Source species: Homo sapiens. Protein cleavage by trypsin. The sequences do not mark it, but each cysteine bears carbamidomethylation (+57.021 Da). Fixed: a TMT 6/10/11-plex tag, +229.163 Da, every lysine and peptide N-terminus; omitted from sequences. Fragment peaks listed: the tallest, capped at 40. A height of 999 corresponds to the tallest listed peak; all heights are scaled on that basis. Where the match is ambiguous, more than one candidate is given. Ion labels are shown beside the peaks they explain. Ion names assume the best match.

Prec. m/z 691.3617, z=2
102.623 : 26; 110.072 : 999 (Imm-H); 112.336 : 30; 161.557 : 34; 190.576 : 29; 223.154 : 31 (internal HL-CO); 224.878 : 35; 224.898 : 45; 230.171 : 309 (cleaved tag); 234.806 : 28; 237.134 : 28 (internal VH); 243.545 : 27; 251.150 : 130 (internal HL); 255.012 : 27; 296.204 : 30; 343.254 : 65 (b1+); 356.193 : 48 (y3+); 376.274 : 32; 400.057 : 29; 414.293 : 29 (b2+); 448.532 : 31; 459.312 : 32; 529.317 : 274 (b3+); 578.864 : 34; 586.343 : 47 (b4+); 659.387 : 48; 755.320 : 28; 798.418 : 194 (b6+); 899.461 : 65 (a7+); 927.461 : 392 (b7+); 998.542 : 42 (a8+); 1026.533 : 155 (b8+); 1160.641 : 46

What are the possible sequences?
LADGPDEVHLS
Probability correct: 99%

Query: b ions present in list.
b1, b2, b3, b4, b6, b7 and b8.